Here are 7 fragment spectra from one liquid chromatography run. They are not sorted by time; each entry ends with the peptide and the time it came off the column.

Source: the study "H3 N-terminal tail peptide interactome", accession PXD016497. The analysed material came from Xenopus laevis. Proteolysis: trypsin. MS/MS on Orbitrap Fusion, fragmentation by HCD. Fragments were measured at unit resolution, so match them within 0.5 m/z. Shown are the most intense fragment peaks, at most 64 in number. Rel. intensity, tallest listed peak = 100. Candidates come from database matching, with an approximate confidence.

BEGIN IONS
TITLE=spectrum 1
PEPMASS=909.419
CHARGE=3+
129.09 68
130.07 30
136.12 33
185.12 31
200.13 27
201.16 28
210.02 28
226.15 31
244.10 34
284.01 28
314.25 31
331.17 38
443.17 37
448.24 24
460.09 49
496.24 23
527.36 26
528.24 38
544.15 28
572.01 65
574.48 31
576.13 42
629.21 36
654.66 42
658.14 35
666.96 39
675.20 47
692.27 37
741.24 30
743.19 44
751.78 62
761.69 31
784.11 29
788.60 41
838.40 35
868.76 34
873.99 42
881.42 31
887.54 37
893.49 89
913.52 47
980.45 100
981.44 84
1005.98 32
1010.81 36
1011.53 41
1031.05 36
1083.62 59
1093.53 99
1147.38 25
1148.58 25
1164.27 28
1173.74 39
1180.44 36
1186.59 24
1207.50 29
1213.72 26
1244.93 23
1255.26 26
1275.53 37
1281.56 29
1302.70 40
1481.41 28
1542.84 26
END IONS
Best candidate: IAEEEPM[Oxidation]DTDQGSTLLSSMQSEIAK - confident
Interpreted peaks:
129.09  y_1-18
185.12  b_2
200.13  y_2-18
201.16  y_2-17
314.25  b_3
331.17  y_3
443.17  b_4
460.09  y_4
544.15  a_5
654.66  y_12^2+
666.96  b_12^2+
675.20  y_6
751.78  b_14-18^2+
873.99  b_16^2+
893.49  y_8
980.45  y_9
1093.53  y_10
1147.38  b_10
1207.50  y_22^2+
1255.26  b_23^2+
1275.53  b_11
1281.56  b_24-18^2+
RT: 77.8 min

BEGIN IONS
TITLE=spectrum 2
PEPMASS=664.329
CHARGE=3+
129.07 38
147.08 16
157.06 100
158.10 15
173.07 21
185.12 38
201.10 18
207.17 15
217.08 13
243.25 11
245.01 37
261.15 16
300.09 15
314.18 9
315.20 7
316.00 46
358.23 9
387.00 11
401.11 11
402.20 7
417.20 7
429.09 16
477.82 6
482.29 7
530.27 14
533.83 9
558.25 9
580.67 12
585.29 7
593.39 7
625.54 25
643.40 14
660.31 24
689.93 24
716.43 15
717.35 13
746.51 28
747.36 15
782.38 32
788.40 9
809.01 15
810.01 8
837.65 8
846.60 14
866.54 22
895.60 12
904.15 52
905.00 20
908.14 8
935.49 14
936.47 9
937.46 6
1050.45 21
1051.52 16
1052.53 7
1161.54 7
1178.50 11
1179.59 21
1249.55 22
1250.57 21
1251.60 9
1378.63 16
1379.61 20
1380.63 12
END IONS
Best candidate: ALDEALEAQDEFERLNK - confident
Interpreted peaks:
129.07  y_1-18
147.08  y_1
157.06  a_2
185.12  b_2
261.15  y_2
300.09  b_3
417.20  y_10^3+
429.09  b_4
482.29  b_5-18
530.27  y_4
585.29  a_6
593.39  b_11^2+
625.54  y_10^2+
689.93  y_11^2+
746.51  y_12^2+
782.38  y_13^2+
788.40  y_6-18
846.60  y_14^2+
904.15  y_15^2+
935.49  y_7
936.47  y_7 M+1
1050.45  y_8
1051.52  y_8 M+1
1161.54  y_9-17
1178.50  y_9
1249.55  y_10
1250.57  y_10 M+1
1378.63  y_11
RT: 59.6 min

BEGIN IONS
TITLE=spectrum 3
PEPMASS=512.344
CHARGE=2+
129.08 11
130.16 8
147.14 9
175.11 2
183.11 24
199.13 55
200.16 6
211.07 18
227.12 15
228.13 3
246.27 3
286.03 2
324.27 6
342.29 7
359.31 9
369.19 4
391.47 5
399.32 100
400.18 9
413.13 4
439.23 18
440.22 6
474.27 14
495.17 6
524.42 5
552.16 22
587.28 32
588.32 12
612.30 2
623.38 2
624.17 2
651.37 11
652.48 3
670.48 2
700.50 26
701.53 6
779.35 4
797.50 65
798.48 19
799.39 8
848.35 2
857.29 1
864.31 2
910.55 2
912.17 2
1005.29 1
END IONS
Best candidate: LLPLLDLVK - confident
Interpreted peaks:
129.08  y_1-18
147.14  y_1
199.13  a_2
227.12  b_2
246.27  y_2
324.27  b_3
342.29  y_3-17
359.31  y_3
399.32  y_7^2+
474.27  y_4
587.28  y_5
588.32  y_5 M+1
700.50  y_6
701.53  y_6 M+1
797.50  y_7
798.48  y_7 M+1
910.55  y_8
RT: 93.7 min

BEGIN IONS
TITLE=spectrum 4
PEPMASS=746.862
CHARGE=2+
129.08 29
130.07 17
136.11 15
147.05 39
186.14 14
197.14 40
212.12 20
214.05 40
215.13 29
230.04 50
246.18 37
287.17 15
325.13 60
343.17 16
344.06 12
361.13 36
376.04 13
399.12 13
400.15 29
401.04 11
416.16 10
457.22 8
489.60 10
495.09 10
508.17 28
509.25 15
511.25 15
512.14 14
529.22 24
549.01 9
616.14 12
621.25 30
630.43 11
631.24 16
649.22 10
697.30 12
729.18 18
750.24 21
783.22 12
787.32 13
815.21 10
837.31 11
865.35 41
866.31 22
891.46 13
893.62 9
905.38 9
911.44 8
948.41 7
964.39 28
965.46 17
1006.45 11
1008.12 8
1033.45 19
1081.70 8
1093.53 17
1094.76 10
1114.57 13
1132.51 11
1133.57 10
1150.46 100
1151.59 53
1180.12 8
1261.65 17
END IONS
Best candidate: [Acetyl]-ATQGEVDELFDVK - confident
Interpreted peaks:
129.08  y_1-18
147.05  y_1
197.14  b_2-18
246.18  y_2
325.13  b_3-18
343.17  b_3 or y_3-18
361.13  y_3
400.15  b_4
508.17  y_4
529.22  b_5
621.25  y_5
750.24  y_6
865.35  y_7
866.31  y_7 M+1
964.39  y_8
965.46  y_8 M+1
1093.53  y_9
1132.51  b_10 or y_10-18
1150.46  y_10
1151.59  y_10 M+1
RT: 93.7 min

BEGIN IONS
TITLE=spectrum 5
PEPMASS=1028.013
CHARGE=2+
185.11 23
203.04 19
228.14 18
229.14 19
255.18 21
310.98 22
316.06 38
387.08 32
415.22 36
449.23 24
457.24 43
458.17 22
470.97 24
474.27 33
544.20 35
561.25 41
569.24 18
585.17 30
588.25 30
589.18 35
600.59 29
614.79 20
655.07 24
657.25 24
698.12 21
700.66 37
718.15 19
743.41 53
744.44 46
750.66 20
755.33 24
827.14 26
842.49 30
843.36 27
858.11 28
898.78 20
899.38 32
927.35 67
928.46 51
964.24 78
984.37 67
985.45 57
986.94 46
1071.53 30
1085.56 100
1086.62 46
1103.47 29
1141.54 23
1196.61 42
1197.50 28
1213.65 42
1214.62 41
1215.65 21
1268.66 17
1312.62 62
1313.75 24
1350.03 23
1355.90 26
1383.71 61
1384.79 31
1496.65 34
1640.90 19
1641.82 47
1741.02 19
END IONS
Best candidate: SPMVEQAVQTGPLENQAQK - confident
Interpreted peaks:
185.11  b_2
316.06  b_3
415.22  b_4
457.24  y_4-17
474.27  y_4
544.20  b_5
588.25  y_5
743.41  b_7
842.49  b_8
927.35  y_8
928.46  y_8 M+1
984.37  y_9
1071.53  b_10
1085.56  y_10
1086.62  y_10 M+1
1213.65  y_11
1214.62  y_11 M+1
1312.62  y_12
1313.75  y_12 M+1
1383.71  y_13
1384.79  y_13 M+1
1640.90  y_15
RT: 43.9 min

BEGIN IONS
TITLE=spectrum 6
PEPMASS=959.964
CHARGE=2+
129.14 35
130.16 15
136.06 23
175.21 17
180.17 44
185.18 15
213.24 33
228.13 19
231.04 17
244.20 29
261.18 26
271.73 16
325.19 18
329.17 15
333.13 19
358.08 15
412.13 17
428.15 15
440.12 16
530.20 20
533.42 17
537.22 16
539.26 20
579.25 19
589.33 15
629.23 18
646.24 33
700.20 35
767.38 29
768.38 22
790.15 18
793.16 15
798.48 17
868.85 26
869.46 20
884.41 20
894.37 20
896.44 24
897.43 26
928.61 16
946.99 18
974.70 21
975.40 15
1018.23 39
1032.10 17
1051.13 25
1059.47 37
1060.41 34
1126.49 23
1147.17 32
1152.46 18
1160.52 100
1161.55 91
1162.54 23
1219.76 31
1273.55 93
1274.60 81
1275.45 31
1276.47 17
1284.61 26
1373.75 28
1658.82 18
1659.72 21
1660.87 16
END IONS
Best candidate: LM[Oxidation]DGNVITYESTFVSAR - confident
Interpreted peaks:
136.06  imm(Y)
175.21  y_1
228.13  y_2-18
261.18  b_2
333.13  y_3
358.08  b_3-18
530.20  b_5-17
579.25  y_5
629.23  b_6-17
646.24  b_6
767.38  y_7
894.37  y_16-18^2+
896.44  y_8
1059.47  y_9
1152.46  b_10
1160.52  y_10
1161.55  y_10 M+1
1273.55  y_11
1274.60  y_11 M+1
1658.82  y_15
1659.72  y_15 M+1
RT: 73.6 min

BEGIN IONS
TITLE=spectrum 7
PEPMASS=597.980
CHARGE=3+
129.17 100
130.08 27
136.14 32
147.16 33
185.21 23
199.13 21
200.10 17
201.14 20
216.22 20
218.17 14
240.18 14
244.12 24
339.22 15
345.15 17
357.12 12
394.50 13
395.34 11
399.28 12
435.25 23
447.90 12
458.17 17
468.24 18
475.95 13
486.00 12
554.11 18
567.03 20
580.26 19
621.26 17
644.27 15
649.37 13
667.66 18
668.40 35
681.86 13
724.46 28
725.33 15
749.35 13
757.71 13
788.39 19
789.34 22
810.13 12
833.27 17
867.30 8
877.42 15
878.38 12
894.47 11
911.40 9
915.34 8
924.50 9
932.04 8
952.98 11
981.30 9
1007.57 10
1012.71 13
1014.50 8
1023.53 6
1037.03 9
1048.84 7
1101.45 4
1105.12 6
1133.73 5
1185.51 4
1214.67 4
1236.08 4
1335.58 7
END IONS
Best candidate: SKEIGGDVEKQADLFR - confident
Interpreted peaks:
199.13  b_2-17
216.22  b_2
218.17  y_3^2+
345.15  b_3
435.25  y_3
458.17  b_4 or b_9^2+
621.26  y_5
724.46  y_13^2+
749.35  y_6
789.34  y_14^2+
877.42  y_7
915.34  b_9
RT: 29.2 min